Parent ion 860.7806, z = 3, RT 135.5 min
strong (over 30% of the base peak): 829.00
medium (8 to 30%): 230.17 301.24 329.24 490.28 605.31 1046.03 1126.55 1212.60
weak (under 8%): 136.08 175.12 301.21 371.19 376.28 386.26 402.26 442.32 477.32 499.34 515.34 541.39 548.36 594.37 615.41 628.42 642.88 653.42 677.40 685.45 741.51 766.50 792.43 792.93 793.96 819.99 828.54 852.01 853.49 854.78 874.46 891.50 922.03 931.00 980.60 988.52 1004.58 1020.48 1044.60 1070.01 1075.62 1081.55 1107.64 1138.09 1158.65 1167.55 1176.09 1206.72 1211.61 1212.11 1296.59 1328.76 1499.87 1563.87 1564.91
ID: (+229.16)-VLVSLSAGGRDEGNYLDDALMR
Estimated confidence: very high, 99%
Modifications: a TMT 6/10/11-plex tag on the N-terminus
Theoretical neutral mass: 2579.3216 Da
Error: -0.6 ppm
Share of listed intensity explained: 40%
Backbone bonds with an ion: 16 of 21
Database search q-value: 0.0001
Protein match: Annexin (ANXA5, A0ABI7ZFW7)
Location: 172-193
Residues the ladder does not order: A7-D11, G13-N14
What each peak is: whole tag = 230.17, b18²⁺ = 1046.03, y4 = 490.28, b1 = 329.24, y5 = 605.31, y21²⁺ = 1126.55, a1 = 301.24, b17²⁺ = 988.52, y1 = 175.12, b2 = 442.32, b19²⁺ = 1081.55, y19²⁺ = 1020.48, y20²⁺ = 1070.01, b14²⁺ = 792.93, b3 = 541.39, y10 = 1167.55, b15²⁺ = 874.46, y11 = 1296.59, parent-H2O³⁺ = 854.78, b20²⁺ = 1138.09, b6 = 828.54, immonium Y = 136.08, b11²⁺ = 642.88, b4 = 628.42, b5 = 741.51, b16²⁺ = 931.00

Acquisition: The biological source of the sample is Felis catus. Conditions of this sample: material: kidney medulla. Proteins were proteolysed with trypsin. Measurements were performed with Orbitrap Fusion Lumos as the instrument.